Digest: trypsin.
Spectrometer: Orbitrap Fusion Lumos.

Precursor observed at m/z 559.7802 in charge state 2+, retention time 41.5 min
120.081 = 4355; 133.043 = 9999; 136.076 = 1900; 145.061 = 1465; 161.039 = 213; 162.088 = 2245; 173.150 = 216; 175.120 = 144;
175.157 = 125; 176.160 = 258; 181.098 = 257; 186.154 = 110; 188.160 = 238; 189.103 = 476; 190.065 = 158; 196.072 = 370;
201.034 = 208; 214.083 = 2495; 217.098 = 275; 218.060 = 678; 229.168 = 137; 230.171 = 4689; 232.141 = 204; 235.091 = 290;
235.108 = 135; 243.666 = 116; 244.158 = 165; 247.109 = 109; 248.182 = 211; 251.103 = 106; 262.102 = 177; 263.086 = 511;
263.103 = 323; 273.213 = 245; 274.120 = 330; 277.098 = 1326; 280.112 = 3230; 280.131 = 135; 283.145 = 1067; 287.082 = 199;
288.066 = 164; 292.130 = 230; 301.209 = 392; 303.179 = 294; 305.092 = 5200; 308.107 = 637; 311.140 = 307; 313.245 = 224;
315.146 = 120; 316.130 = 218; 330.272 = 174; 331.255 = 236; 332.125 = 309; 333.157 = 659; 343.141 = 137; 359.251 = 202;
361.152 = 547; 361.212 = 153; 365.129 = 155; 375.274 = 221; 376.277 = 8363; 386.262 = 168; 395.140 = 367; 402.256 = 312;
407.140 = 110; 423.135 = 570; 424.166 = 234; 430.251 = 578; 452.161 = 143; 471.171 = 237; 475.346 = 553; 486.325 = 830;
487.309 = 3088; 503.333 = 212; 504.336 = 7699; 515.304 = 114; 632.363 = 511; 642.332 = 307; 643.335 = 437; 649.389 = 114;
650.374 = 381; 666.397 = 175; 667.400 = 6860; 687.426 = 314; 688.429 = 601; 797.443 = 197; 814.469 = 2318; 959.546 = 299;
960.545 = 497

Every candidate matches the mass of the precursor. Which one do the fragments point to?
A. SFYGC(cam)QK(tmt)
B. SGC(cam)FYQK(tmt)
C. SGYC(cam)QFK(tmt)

Answer: B (SGC(cam)FYQK(tmt)).

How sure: 98%
Peak annotations: imm(F) at 120.081, imm(C(cam)) at 133.043, imm(Y) at 136.076, b2 at 145.061, internal-GC(cam)-28 at 190.065, internal-GC(cam) at 218.060, whole tag at 230.171, a3 at 277.098, internal-C(cam)F-28 at 280.112, internal-FY-28 at 283.145, b3-18 at 287.082, internal-YQ at 292.130, b3 at 305.092, internal-C(cam)F at 308.107, internal-FY at 311.140, y1-17 at 359.251, internal-GC(cam)F at 365.129, y1 at 376.277, a4 at 424.166, b4 at 452.161, internal-C(cam)FY at 471.171, y2-18 at 486.325, y2-17 at 487.309, y2 at 504.336, y3-18 at 649.389, y3-17 at 650.374, y3 at 667.400, y4-17 at 797.443, y4 at 814.469